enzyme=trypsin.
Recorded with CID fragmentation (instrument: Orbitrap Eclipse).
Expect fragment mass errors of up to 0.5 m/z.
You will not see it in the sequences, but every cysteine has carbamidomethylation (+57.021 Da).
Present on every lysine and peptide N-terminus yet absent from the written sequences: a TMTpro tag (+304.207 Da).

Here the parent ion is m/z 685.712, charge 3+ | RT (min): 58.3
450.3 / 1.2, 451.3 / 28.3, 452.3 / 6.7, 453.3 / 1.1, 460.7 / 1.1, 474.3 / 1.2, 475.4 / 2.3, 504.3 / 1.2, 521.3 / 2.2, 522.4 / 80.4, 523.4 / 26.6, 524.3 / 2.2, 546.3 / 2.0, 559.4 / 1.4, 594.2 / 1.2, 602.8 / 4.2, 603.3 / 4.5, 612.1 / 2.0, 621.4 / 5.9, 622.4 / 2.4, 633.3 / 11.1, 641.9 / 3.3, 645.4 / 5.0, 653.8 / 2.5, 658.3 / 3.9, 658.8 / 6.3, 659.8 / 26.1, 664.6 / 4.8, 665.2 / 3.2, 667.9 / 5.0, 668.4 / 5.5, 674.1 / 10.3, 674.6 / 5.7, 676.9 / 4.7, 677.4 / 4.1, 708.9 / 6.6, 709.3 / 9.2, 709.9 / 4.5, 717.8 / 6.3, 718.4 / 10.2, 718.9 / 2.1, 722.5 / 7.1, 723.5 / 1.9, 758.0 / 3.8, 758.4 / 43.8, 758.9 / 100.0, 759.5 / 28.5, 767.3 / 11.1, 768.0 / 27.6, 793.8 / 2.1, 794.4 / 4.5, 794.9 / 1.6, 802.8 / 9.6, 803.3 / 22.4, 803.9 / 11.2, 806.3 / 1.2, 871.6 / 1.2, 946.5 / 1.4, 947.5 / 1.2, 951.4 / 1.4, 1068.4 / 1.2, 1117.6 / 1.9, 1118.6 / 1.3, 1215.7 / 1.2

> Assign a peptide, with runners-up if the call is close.
GIAVGDEGNSETVAK (0.99)

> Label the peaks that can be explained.
758.9 = b13-H2O++ | 522.4 = y2 | 451.3 = y1 | 523.4 = y2 iso1 | 803.3 = b14++ | 767.3 = b13++ | 722.5 = y4 | 452.3 = y1 iso1 | 708.9 = b12-H2O++ | 717.8 = b12++ | 621.4 = y3 | 668.4 = y10-H2O++ | 645.4 = b4 | 602.8 = b10++ | 677.4 = y10++ | 622.4 = y3 iso1 | 475.4 = b2 | 723.5 = y4 iso1 | 1117.6 = b9 | 1118.6 = b9 iso1

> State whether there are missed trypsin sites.
No.